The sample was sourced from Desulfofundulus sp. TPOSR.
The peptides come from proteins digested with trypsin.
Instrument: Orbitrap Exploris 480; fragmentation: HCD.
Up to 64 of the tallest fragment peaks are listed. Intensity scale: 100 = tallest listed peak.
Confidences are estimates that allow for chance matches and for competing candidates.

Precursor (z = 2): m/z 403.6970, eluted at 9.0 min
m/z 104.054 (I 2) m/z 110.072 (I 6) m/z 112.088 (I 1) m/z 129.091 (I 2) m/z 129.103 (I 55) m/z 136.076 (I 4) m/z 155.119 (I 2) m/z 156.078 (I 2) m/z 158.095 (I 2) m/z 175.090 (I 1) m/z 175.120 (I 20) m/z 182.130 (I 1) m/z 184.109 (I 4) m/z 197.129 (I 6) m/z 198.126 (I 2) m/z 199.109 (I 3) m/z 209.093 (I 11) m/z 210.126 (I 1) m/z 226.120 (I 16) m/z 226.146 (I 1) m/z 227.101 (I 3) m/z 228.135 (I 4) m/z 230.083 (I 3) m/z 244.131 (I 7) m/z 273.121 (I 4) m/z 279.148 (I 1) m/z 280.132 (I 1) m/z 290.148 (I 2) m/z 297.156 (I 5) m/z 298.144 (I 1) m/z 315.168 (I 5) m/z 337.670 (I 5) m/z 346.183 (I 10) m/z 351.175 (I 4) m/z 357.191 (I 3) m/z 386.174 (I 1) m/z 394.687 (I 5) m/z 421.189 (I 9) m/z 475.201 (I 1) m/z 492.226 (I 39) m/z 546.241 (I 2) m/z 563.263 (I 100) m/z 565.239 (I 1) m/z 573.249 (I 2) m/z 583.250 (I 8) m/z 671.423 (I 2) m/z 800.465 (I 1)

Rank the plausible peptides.
DKAAMDR, 99%

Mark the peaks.
104.054 imm. M, 112.088 imm. R-NH3, 158.095 y1-NH3+, 175.120 y1+, 226.120 b2-H2O+, 227.101 b2-NH3+, 244.131 b2+, 273.121 y2-NH3+, 290.148 y2+, 297.156 b3-H2O+, 298.144 b3-NH3+, 315.168 b3+, 337.670 y6-NH3++, 346.183 y6++, 421.189 y3+, 475.201 y4-NH3+, 492.226 y4+, 546.241 y5-NH3+, 563.263 y5+

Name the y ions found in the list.
y1, y2, y3, y4, y5 and y6.

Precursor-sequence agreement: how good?
+5.2 ppm, based on a calculated m/z of 403.6949.

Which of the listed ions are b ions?
b2 and b3.

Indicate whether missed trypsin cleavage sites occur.
1 missed, following K2.